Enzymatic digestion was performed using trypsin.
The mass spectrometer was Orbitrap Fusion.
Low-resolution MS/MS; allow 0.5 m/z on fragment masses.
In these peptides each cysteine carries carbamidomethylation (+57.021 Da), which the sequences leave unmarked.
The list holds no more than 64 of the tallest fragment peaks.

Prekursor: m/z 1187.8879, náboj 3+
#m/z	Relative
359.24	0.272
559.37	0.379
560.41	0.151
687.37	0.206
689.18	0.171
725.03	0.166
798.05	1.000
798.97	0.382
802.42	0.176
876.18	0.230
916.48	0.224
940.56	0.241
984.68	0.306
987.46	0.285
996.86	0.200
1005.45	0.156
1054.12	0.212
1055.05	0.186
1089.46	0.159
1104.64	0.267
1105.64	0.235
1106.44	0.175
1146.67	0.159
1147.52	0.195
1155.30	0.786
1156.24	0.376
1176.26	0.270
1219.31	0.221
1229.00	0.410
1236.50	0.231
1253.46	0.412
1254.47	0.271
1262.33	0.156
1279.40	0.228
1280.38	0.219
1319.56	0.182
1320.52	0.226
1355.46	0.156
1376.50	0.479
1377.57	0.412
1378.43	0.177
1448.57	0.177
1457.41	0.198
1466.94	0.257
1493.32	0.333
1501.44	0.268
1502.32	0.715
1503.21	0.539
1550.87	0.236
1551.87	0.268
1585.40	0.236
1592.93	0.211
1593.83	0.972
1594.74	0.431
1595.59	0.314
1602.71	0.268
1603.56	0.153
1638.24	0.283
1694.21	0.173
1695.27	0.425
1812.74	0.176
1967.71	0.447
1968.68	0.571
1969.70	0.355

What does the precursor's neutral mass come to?
In daltons, 3560.642, from (m/z − 1.00728) × 3.

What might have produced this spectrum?
FNTVVADEETFTTNLEGVFAGGDCANDGASIAIR - 99%

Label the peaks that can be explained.
y16 2+	798.05
y23 2+	1155.30
b29 2+	1502.32
b18 M+1	1968.68
y14	1376.50
b18	1967.71
y14 M+1	1377.57
b11	1253.46
y24 2+	1229.00
y5	559.37
b29-H2O 2+	1493.32
b18 2+	984.68
y10	987.46
y3	359.24
b11 M+1	1254.47
y29 2+	1501.44
y22 2+	1104.64
b28 2+	1466.94
y19 2+	940.56
y30 2+	1550.87
b11-NH3	1236.50
y18 2+ or b8	876.18
y25 2+ or b24-H2O 2+	1279.40
y9	916.48
y21 2+	1054.12
y7	687.37
y20 2+	996.86
y11	1147.52
y13	1319.56
y8	802.42
b33 2+	1694.21
b10-NH3	1089.46
y12	1262.33
b9	1005.45
y5 M+1	560.41

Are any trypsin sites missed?
Count: 0.

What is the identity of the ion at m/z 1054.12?
The peak at m/z 1054.12 is the ion y21 2+, which here means the last 21 residues (NLEGVFAGGDCANDGASIAIR), charge 2+.

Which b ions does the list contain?
b9, b11, b18, b28, b29 and b33.

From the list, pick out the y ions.
y3, y5, y7, y8, y9, y10, y11, y12, y13, y14, y16, y19, y20, y21, y22, y23, y24, y29 and y30.